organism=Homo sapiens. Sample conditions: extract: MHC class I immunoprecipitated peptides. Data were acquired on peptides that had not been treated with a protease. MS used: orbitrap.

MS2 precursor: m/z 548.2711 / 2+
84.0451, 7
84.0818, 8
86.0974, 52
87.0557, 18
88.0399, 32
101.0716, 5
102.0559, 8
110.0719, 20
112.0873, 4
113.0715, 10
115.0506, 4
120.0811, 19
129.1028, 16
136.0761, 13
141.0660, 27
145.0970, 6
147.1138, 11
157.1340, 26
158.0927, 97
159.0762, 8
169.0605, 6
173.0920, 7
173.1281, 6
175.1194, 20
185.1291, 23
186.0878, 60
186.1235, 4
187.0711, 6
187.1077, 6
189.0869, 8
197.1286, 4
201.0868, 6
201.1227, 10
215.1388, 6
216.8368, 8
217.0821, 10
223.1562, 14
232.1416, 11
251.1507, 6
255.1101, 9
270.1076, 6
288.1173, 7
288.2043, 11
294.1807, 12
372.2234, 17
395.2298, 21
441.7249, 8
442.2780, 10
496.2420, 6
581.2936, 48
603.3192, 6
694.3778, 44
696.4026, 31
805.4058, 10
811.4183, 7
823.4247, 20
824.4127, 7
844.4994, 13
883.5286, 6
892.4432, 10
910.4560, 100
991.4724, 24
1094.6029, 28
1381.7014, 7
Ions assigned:
immonium E-18 84.05
immonium K-17 84.08
immonium L/I 86.10
a1 87.06
immonium E 102.06
immonium F 120.08
y1-18 129.10
internal AS-18 141.07
y1 147.11
a2 158.09
internal AS 159.08
b2-17 169.06
b2 186.09
internal GE 187.07
internal SE-28 189.09
internal SE 217.08
b3-18 255.11
internal ASE-18 270.11
internal ASE 288.12
y2 294.18
y3 395.23
y5 581.29
y6 694.38
y7-18 805.41
y7 823.42
y8-18 892.44
y8 910.46
Putative IDs:
#1 NASELGETFK: 0.99
PTMs: none
Molecular formula: C47H74N12O18
Monoisotopic mass: 1094.5244 Da
Matched intensity: 60%
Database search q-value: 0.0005
Source protein: Deubiquitinase DESI2 (DESI2, Q9BSY9)
Location: 59-68
Species: Homo sapiens
Precursor neutral mass: 1094.528 Da
Order not shown by the fragments: N1-A2, G6-E7